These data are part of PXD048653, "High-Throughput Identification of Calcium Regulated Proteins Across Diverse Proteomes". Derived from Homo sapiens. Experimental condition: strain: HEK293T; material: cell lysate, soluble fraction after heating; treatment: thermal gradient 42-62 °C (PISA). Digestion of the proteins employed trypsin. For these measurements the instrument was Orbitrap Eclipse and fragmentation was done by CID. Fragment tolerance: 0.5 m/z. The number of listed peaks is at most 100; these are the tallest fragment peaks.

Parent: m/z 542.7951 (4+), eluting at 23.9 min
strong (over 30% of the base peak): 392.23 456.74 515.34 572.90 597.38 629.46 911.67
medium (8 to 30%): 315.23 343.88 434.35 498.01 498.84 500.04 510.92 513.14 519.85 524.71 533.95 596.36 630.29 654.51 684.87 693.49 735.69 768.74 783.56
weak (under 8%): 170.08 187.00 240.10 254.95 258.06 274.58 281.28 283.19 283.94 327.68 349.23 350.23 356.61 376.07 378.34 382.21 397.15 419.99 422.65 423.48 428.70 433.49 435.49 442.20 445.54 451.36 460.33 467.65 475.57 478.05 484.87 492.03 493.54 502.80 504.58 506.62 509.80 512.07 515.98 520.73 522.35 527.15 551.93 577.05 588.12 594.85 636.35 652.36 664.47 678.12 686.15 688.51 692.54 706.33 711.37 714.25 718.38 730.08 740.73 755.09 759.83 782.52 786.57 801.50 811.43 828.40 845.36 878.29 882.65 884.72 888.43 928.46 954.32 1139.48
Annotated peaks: [(572.90, "y7^2"), (629.46, "y8^2"), (515.34, "y6^2"), (597.38, "b2"), (911.67, "b5"), (513.14, "b6^2"), (693.49, "y9^2"), (783.56, "b4"), (434.35, "b1"), (654.51, "b3"), (433.49, "y1-18"), (786.57, "y11^2"), (435.49, "b1 iso1")]
Putative peptide: (tmtpro)-EYGEQIDPSTHRK(tmtpro) - 99%
Modified residues: a TMTpro tag on the N-terminus and a TMTpro tag on K13
Chemical formula: C82[13C]14H152N22[15N]4O30
Backbone bonds with an ion: 7 of 12
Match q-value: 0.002
Protein's organism: Homo sapiens
Observed mass: 2167.151 Da
Stretches of unproven order: P8-K13